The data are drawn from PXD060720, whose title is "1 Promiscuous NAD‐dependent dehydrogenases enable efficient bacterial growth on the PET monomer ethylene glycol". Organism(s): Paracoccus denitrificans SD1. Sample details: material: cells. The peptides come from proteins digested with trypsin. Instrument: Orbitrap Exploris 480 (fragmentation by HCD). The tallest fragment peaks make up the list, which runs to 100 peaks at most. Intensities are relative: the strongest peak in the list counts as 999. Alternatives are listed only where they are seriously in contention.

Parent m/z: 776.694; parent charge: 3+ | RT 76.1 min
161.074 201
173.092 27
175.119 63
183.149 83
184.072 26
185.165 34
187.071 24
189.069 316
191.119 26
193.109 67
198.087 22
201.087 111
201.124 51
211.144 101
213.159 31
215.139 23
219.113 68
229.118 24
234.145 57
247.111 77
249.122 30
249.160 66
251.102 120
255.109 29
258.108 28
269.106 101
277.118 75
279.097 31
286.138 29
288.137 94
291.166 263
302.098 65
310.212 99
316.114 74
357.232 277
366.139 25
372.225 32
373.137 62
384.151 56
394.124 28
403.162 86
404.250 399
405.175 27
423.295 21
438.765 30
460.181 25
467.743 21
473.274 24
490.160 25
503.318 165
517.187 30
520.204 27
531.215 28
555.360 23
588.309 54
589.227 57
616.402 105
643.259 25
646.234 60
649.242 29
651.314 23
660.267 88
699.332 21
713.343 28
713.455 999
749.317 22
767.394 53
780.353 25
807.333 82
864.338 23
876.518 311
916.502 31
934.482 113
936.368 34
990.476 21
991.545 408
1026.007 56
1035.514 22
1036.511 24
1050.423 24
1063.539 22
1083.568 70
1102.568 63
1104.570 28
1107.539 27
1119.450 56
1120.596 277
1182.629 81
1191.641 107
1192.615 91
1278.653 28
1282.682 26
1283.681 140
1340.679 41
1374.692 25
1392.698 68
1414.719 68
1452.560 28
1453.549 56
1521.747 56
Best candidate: GMVDGEAFEGGSAEDYPLVLGSK
ID confidence: near certain
Next best: none
Chemical formula: C101H154N24O37S | Intensity explained: 72% | Bonds covered: 18 of 22 | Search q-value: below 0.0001 | From protein: Trigger factor (tig, A1B0F4) | Organism: Paracoccus denitrificans | Observed mass: 2327.060 Da
Fragment assignments:
| m/z | ion |
|---|---|
| 161.074 | a2 |
| 173.092 | int. EA-28 |
| 183.149 | int. PL-28 |
| 185.165 | int. LV-28 |
| 187.071 | int. GE |
| 189.069 | b2 |
| 191.119 | int. AF-28 |
| 201.087 | int. EA |
| 211.144 | int. PL |
| 213.159 | int. LV |
| 219.113 | int. AF |
| 234.145 | y2 |
| 249.122 | int. FE-28 |
| 251.102 | int. DY-28 |
| 258.108 | int. GEA |
| 277.118 | int. FE |
| 279.097 | int. DY |
| 288.137 | b3 |
| 291.166 | y3 |
| 302.098 | int. DGE |
| 310.212 | int. PLV |
| 316.114 | int. AED |
| 357.232 | y7(2+) |
| 373.137 | int. DGEA |
| 403.162 | b4 |
| 404.250 | y4 |
| 405.175 | int. GEAF |
| 423.295 | int. PLVL |
| 438.765 | y8(2+) |
| 460.181 | b5 |
| 473.274 | int. YPLV |
| 503.318 | y5 |
| 589.227 | b6 |
| 616.402 | y6 |
| 660.267 | b7 |
| 713.455 | y7 |
| 807.333 | b8 |
| 876.518 | y8 |
| 936.368 | b9 |
| 991.545 | y9 |
| 1050.423 | b11 |
| 1102.568 | y10-18 |
| 1119.450 | b12-18 |
| 1120.596 | y10 |
| 1278.653 | y12 |
| 1374.692 | y14-18 |
| 1392.698 | y14 |
| 1452.560 | b15 |
| 1521.747 | y15 |